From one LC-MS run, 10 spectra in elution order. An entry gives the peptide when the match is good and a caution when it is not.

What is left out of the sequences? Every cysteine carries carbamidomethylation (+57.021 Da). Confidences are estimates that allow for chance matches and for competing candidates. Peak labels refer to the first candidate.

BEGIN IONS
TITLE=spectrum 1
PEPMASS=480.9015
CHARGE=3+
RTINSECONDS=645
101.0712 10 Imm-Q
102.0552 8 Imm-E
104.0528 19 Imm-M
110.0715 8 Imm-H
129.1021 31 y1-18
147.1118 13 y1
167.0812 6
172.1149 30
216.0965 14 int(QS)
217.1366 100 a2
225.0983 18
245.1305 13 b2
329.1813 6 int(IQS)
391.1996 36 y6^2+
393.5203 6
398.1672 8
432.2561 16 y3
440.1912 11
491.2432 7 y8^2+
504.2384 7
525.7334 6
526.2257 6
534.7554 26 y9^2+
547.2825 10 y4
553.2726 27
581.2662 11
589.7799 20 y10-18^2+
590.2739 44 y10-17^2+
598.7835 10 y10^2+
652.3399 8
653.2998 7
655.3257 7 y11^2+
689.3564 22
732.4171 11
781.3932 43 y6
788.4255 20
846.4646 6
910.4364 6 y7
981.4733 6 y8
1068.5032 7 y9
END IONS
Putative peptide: MIQSAEPHDERK (99%)
Mods: none
Elemental formula: C59H97N19O21S
Probably co-isolated: SHTNIVVGKDNQK (3+), giving b2 (225.0983), y4 (504.2384), b5 (553.2726), b6 (652.3399), y6 (689.3564), y7 (788.4255)

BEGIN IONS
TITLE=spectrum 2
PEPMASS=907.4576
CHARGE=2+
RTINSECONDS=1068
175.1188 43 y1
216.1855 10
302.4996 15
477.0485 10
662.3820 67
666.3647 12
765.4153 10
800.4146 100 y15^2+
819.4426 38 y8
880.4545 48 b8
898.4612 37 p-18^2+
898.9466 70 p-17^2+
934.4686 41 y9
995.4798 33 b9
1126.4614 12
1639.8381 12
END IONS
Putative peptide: VDVSHKVDDSSGSIGRR (90%)
Mods: none
Elemental formula: C73H124N26O28

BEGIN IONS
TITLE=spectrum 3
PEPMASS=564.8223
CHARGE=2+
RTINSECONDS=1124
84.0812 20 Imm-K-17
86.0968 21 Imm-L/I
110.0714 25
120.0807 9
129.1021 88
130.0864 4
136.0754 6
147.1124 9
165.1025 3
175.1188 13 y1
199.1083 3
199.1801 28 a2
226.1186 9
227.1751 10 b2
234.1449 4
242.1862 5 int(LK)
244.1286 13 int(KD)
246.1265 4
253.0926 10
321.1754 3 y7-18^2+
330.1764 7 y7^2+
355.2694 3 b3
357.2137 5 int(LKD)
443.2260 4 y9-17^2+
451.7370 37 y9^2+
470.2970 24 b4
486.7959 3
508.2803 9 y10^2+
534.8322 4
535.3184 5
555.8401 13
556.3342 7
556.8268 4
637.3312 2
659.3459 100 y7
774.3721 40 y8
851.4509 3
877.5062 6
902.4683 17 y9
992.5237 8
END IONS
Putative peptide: LLKDPATAGSR (99%)
Mods: none
Elemental formula: C48H85N15O16

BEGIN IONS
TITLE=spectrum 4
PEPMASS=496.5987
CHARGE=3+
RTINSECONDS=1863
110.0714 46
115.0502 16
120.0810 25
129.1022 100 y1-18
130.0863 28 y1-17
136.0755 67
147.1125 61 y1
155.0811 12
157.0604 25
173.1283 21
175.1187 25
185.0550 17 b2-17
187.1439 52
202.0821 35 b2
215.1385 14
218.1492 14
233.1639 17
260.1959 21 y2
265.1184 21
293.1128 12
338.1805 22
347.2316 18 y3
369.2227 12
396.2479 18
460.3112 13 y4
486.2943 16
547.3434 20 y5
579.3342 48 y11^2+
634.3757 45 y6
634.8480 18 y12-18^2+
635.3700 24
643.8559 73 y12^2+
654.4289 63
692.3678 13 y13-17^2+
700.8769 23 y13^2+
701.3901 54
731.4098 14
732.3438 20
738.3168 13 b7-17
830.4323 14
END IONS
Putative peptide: SNENRPGVSSLSIK (99%)
Mods: none
Elemental formula: C61H106N20O23

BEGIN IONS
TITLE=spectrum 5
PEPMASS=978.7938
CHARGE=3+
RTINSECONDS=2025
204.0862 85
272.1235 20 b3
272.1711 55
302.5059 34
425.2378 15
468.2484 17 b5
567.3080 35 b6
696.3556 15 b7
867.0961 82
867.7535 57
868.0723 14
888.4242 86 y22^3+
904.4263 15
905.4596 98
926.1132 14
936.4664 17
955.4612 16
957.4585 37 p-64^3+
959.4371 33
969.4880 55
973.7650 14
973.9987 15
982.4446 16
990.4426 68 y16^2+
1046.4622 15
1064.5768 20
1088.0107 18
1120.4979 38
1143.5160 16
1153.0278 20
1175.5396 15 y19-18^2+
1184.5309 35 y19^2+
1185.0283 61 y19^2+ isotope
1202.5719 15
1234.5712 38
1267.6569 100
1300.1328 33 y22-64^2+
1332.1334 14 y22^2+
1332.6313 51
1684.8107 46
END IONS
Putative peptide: AAEPVVEMKPEEPKMEM[Oxidation]PQKDEM[Oxidation]TK (20%); else AAEPVVEMKPEEPKM[Oxidation]EM[Oxidation]PQKDEMTK (20%); else AAEPVVEMKPEEPKM[Oxidation]EMPQKDEM[Oxidation]TK (10%); else AAEPVVEM[Oxidation]KPEEPKMEM[Oxidation]PQKDEMTK (5%)
Same sequence; the site is what is uncertain.

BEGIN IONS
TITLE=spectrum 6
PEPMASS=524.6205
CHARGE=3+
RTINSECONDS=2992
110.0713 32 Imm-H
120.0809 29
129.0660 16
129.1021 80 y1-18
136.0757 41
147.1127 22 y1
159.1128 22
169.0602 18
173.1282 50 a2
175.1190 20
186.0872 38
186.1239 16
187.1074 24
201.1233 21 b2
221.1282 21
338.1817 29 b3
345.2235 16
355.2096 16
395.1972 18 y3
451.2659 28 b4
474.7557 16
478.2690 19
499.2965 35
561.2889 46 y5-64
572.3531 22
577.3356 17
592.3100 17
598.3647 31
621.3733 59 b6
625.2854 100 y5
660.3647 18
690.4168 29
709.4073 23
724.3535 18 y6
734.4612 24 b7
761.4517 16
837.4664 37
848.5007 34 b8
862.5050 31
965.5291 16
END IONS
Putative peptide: ISHLLGLNVTEM[Oxidation]TK (99%)
Mods: oxidation on M12
Elemental formula: C68H118N18O22S

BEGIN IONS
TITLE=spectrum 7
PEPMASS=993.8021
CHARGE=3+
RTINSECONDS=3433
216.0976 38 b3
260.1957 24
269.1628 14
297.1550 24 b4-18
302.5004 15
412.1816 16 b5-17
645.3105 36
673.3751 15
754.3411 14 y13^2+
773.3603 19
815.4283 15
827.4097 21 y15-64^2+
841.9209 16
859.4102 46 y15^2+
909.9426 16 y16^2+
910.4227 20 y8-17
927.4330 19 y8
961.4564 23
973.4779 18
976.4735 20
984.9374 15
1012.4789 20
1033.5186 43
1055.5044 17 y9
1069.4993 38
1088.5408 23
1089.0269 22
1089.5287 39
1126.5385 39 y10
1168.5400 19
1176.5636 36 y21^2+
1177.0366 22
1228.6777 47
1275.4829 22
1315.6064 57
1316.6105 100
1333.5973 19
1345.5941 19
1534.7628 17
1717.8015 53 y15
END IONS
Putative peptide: GASVNAQSQNGFTPLYM[Oxidation]AAQENHDSVVK (90%)
Mods: oxidation on M17
Elemental formula: C126H195N37O45S
Probably co-isolated: ALADHHVYLEGTLLKPNMVTPGQSCPK (3+), giving b6 (645.3105), y7 (773.3603), y9 (973.4779), y12 (1315.6064)

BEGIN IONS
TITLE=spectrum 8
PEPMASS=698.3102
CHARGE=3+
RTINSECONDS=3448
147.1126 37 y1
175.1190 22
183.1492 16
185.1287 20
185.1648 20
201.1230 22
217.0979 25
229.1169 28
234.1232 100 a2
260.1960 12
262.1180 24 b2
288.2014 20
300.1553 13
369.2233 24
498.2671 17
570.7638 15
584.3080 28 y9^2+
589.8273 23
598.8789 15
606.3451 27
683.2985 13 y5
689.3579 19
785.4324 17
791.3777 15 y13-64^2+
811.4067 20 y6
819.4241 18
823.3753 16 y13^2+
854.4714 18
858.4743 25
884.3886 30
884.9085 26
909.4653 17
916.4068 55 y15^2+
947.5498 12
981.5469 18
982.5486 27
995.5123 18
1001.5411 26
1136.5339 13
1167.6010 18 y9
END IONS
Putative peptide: NFGEDM[Oxidation]TDDKLKEMFEK (90%)
Mods: oxidation on M6
Elemental formula: C89H137N21O33S2

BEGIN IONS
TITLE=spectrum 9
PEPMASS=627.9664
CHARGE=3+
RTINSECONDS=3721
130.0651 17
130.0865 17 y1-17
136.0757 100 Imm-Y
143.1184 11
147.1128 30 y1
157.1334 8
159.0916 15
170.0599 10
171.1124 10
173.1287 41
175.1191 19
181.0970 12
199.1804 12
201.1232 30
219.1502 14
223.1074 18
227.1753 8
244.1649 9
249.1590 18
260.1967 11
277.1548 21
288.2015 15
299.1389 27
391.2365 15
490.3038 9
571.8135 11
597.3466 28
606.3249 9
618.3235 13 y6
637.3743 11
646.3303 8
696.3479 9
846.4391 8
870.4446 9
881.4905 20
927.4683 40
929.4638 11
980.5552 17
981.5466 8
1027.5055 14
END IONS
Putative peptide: TDGSAAELYEQVTAQGNK (60%)

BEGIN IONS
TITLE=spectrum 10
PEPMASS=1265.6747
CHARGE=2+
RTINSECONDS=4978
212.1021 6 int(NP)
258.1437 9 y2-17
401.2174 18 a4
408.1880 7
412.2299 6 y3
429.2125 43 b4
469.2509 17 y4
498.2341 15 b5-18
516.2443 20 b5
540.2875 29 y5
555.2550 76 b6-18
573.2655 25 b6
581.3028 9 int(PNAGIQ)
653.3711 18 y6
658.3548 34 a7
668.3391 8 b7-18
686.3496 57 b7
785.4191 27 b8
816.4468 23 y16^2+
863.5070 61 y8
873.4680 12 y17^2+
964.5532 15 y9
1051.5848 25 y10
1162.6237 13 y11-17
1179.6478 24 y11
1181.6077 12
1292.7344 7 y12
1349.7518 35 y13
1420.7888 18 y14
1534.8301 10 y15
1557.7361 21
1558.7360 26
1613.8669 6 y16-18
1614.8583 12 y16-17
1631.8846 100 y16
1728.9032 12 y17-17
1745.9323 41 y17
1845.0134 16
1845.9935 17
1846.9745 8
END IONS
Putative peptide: [Gln->pyro-Glu]-QGLFSGIVNPNAGIQSTPIIAGHQK (99%)
Mods: cyclisation to pyroglutamate on the N-terminus
Elemental formula: C113H180N32O34

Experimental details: The sample material stems from Nasonia vitripennis. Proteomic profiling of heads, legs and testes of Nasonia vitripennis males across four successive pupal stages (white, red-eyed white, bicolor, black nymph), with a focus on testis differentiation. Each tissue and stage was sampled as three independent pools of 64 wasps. Peptides were generated by digestion with trypsin. Mass spectrometer used: Q Exactive HF.